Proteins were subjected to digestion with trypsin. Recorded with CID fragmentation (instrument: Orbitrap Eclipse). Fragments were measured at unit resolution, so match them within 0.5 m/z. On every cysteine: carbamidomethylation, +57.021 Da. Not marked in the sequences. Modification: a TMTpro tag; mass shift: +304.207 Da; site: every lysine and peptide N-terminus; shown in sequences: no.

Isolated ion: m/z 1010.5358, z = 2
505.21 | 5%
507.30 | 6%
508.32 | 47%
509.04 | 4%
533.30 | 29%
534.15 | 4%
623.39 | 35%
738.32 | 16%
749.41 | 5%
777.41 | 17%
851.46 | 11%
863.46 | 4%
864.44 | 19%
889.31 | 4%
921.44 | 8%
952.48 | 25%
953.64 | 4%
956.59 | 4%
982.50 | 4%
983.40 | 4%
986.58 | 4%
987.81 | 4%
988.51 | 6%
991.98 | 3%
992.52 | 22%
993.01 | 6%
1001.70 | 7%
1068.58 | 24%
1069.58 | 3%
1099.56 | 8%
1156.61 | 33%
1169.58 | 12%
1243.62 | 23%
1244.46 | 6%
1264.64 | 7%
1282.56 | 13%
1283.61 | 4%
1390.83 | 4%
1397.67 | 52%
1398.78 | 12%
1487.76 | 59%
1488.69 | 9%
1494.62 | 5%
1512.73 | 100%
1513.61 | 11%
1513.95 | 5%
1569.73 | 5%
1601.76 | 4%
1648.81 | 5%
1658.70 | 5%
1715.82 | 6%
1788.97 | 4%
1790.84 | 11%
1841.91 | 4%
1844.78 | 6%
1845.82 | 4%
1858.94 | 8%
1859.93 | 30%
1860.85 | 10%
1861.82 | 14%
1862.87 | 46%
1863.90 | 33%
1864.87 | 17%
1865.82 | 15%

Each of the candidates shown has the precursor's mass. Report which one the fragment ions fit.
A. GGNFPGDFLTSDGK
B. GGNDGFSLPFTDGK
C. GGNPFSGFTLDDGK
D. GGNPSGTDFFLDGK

Option C.

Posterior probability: 0.99
Ion assignments:
508.32 → y2
623.39 → y3
738.32 → y4
851.46 → y5
952.48 → y6
1099.56 → y7
1156.61 → y8
1243.62 → y9
1390.83 → y10
1487.76 → y11
1601.76 → y12
1658.70 → y13
533.30 → b3
777.41 → b5
864.44 → b6
921.44 → b7
1068.58 → b8
1169.58 → b9
1282.56 → b10
1397.67 → b11
1512.73 → b12
1569.73 → b13
1264.64 → b10-H2O
1494.62 → b12-H2O
505.21 → a3
749.41 → a5
1001.70 → prec-H2O^2+
534.15 → b3 M+1
953.64 → y6 M+1
1069.58 → b8 M+1
1244.46 → y9 M+1
1283.61 → b10 M+1
1398.78 → b11 M+1
1488.69 → y11 M+1
1513.61 → b12 M+1